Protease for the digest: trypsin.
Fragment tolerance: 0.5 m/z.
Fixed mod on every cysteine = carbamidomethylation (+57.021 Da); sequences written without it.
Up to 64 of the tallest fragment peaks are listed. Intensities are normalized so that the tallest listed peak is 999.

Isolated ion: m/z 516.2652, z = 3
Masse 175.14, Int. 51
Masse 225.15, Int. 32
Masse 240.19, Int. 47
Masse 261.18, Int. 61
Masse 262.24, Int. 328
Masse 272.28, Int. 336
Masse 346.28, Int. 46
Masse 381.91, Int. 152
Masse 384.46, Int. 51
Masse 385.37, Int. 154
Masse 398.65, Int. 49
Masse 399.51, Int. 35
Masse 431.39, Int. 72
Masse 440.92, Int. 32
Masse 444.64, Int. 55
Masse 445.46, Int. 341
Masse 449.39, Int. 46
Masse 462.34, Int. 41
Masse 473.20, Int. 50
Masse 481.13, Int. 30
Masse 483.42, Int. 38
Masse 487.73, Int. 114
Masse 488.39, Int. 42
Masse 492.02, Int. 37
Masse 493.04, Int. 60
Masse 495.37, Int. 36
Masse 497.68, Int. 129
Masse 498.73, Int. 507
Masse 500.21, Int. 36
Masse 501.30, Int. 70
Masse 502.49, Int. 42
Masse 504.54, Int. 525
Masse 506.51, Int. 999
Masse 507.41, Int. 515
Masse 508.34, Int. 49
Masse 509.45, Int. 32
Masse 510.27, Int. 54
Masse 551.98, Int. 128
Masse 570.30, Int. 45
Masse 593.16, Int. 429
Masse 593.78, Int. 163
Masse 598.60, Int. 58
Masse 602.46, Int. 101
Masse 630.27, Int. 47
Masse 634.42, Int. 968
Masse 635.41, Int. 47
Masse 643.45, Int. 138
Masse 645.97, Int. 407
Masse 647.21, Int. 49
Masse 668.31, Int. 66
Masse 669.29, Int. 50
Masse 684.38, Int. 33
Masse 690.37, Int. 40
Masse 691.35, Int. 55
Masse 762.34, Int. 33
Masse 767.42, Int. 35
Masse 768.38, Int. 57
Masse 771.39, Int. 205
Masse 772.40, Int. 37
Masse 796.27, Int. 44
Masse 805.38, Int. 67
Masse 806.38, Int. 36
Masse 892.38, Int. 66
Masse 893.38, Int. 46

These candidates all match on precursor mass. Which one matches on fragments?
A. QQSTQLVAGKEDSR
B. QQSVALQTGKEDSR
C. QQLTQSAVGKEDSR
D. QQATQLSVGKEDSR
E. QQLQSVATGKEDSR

Chosen: A (QQSTQLVAGKEDSR).

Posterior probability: 0.99
Fragment matches: y1 at 175.14; y2 at 262.24; y4 at 506.51; y5 at 634.42; y6 at 691.35; y7^2 at 381.91; y9^2 at 487.73; y10^2 at 551.98; y11^2 at 602.46; y12^2 at 645.97; b4 at 445.46; b12^2 at 643.45; y11-H2O^2 or y11-NH3^2 at 593.78; y5 iso1 at 635.41